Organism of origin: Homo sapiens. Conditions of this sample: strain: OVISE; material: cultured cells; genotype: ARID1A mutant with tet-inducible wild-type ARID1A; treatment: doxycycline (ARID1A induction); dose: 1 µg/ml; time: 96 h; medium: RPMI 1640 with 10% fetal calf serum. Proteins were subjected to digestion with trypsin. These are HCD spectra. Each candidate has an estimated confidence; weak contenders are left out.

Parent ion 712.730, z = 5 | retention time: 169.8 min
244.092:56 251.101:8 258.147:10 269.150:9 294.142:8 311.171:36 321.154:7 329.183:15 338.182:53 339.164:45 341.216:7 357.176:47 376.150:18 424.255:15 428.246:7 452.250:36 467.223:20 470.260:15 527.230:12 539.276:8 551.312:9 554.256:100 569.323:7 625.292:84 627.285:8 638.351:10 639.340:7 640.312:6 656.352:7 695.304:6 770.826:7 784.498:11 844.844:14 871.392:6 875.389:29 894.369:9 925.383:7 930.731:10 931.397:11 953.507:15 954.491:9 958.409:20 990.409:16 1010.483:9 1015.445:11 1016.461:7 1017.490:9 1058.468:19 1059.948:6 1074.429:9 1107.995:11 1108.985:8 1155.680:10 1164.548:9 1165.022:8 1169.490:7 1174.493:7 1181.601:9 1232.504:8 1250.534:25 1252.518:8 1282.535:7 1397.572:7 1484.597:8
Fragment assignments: y2 +YR (338.182), y3 +E (467.223), y4 +S (554.256), y5 +A (625.292), y7 +YS (875.389), y8 +D (990.409), y10 +PY (1250.534), y21 2+ (1282.535), b2 +EN (244.092), b3 +I (357.176), b4 +L (470.260), b5 +V (569.323), y2-NH3 (321.154), y6-NH3 (695.304), b3-H2O (339.164), b4-H2O (452.250), b5-H2O (551.312), b6-H2O (638.351), b6-NH3 (639.340), a3 (329.183), internal YS (251.101), internal SLG (258.147), internal NIL (341.216), internal PYD (376.150)
Proposed sequence: ENILVSLGAVGEGFHN(+0.98)YHHSFPYDYSASEYR
ID confidence: 80%
Other possibilities: ENILVSLGAVGEGFHNYHHSFPYDYSASEYR picked at isotope +1 (10%)
The 1 Da shift has two readings: isotope or deamidation.
Protein: Stearoyl-CoA desaturase (SCD, O00767)